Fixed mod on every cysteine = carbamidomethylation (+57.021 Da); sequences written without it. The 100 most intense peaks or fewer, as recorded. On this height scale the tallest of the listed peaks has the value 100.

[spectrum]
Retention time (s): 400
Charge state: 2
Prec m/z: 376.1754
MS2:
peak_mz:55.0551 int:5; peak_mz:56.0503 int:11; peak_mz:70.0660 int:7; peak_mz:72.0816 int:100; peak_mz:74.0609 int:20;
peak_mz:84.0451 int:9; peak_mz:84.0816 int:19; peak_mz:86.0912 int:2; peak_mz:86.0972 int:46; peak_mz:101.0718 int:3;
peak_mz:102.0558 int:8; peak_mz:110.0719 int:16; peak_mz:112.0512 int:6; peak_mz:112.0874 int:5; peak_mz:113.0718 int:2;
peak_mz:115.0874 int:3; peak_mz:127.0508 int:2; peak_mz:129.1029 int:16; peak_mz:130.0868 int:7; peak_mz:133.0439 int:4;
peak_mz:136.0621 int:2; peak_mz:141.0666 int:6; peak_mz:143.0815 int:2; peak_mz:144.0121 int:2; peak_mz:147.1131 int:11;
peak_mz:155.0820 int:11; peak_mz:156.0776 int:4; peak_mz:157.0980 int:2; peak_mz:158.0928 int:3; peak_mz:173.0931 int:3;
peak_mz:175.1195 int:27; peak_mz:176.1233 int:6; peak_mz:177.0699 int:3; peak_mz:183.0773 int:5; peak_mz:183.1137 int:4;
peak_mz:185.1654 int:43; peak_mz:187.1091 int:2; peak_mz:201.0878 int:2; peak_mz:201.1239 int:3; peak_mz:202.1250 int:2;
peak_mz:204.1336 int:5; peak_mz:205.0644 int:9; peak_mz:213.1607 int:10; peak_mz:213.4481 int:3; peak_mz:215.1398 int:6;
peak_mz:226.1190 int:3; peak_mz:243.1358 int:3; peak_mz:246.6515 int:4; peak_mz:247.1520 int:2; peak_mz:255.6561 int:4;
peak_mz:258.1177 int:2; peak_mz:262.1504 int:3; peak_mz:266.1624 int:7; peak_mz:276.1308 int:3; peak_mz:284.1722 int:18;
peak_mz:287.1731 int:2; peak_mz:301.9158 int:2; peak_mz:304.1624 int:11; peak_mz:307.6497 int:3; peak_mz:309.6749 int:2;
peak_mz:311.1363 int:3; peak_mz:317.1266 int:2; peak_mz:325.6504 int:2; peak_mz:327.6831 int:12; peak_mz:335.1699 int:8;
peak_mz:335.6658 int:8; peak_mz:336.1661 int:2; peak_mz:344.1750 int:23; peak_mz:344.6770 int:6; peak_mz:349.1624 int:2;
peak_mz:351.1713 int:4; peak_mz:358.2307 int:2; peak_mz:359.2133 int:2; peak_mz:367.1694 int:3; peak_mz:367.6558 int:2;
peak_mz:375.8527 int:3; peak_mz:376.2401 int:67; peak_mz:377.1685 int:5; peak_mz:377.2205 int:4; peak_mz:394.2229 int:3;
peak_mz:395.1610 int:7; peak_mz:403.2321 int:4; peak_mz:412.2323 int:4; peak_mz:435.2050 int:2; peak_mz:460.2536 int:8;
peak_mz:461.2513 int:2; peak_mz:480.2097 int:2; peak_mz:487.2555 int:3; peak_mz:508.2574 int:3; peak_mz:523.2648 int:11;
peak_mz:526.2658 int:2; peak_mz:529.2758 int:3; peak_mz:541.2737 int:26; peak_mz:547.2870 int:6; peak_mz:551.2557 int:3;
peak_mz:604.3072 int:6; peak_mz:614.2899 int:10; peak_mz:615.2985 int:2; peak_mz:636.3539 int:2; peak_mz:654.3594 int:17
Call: M(ox)GSGVER
Confidence: 99%
Chemical formula: C28H50N10O12S
Matched intensity: 30%
Backbone bonds with an ion: 6 of 6
Taxon: Homo sapiens
Residues the ladder does not order: none
Matched peaks: y1 = 175.1195, y2 = 304.1624, y3 = 403.2321, y4 = 460.2536, y5 = 547.2870, y6 = 604.3072, b2 = 205.0644, y1-NH3 = 158.0928, y5-H2O = 529.2758, b2-CH4SO = 141.0666, a2 = 177.0699, precursor-CH4SO 2+ = 344.1750, precursor-H2O 2+ = 367.1694, immonium V = 72.0816, immonium E-H2O = 84.0451, immonium E = 102.0558, immonium R-NH3 = 112.0874, y1 M+1 = 176.1233, precursor-CH4SO 2+ M+1 = 344.6770

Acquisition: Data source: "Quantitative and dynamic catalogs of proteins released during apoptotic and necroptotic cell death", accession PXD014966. The sample was prepared from Homo sapiens. Sample conditions: treatment: vehicle (DMSO); time: 7 h; method: label-free. Proteins were cut into peptides with trypsin. Tandem mass spectra were obtained by HCD.